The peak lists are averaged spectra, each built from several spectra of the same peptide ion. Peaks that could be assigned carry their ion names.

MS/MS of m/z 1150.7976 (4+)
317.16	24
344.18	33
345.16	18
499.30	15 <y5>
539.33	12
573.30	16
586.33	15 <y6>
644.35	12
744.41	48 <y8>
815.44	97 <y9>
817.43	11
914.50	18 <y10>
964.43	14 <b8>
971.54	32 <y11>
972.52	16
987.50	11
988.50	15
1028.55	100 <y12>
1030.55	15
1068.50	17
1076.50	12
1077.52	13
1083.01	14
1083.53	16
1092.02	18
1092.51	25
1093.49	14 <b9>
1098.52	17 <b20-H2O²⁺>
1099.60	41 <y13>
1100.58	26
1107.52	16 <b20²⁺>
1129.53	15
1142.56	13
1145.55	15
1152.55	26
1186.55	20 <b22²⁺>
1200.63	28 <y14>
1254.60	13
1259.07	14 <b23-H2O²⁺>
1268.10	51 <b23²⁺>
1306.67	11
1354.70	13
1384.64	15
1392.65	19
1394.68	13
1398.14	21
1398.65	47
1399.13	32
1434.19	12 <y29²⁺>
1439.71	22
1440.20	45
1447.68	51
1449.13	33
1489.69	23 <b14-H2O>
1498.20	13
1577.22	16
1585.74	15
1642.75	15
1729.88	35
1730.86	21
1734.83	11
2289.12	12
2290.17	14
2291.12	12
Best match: Q[-17.0265]RGDFVMFEGAQGTLLDIDHGTYP[+15.9949]YVTSSNTTAGGVATGSGLGPR
Confidence: 45%
Competing matches: Q[-17.0265]RGDFVM[+15.9949]FEGAQGTLLDIDHGTYPYVTSSNTTAGGVATGSGLGPR (confidence 40%)
Organism: Escherichia coli

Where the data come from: The biological source of the sample is Escherichia coli. Peptide fragmentation: HCD.